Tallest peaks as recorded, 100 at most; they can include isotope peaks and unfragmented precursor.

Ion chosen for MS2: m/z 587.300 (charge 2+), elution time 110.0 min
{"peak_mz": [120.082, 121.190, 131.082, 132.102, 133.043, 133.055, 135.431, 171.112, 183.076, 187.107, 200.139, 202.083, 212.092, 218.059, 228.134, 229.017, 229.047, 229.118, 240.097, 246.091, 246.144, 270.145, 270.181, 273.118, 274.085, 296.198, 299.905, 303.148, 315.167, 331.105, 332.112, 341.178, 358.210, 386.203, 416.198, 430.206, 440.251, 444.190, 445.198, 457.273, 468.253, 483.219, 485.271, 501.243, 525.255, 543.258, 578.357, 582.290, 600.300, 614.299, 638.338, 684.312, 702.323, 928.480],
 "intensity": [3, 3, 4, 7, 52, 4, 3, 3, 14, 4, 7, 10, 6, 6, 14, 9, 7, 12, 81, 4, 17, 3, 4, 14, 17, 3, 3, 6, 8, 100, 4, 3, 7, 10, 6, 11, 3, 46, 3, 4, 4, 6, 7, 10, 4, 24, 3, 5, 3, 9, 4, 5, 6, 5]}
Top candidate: (+42.01)-AC(+57.02)GLVASNLNL
Confidence: very high
Elemental formula: C49H84N14O17S
Backbone bonds with an ion: 7 of 10
Protein: Galectin-1 (LGALS1, P09382)
Stretches of unproven order: A1-C2, S7-L9
Assignments: 132.102 (y1) | 133.043 (imm(C(cam))) | 228.134 (y2-H2O) | 229.118 (y2-NH3) | 246.091 (a2) | 246.144 (y2) | 270.181 (int. GLV) | 273.118 (int. ASN) | 274.085 (b2) | 315.167 (int. SNL) | 331.105 (b3) | 386.203 (int. ASNL) | 416.198 (a4) | 444.190 (b4) | 445.198 (b4 M+1) | 543.258 (b5) | 614.299 (b6)

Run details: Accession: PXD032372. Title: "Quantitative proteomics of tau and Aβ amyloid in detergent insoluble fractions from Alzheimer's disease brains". Source species: Homo sapiens. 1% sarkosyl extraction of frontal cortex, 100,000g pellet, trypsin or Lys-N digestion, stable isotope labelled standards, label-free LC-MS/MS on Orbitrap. Recorded for this sample: material: frontal cortex; clinical group: Alzheimer's disease. The proteins underwent Lys-N digestion. Fragment spectra were generated by HCD and measured on Orbitrap Eclipse.